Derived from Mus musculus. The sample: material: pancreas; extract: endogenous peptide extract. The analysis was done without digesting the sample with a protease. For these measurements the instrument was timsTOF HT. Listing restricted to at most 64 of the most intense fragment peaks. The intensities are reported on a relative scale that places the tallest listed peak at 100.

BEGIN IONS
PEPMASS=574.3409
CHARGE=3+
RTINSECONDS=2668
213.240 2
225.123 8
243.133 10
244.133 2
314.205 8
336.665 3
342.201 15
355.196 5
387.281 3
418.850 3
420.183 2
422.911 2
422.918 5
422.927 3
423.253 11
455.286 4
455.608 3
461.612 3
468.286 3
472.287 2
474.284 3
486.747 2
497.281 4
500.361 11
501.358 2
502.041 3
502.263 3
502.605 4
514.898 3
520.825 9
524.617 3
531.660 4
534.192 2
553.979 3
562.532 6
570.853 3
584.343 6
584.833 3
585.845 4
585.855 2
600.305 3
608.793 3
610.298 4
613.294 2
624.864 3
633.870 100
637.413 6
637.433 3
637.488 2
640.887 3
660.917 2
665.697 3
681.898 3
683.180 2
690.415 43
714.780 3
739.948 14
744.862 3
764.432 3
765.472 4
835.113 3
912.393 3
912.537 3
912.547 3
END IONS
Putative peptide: (ac)-SLVIPEKFQHILRV (confidence 99%)
Modified residues: acetylation on the N-terminus; Formula: C81H133N21O20
Annotated peaks:
500.361,y4
637.413,y5
765.472,y6
912.537,y7
520.825,y8 2+
633.870,y10 2+
690.415,y11 2+
739.948,y12 2+
243.133,b2
342.201,b3
455.286,b4
624.864,y10-H2O 2+
681.898,y11-NH3 2+
225.123,b2-H2O
314.205,a3
355.196,int PEK
502.263,int PEKF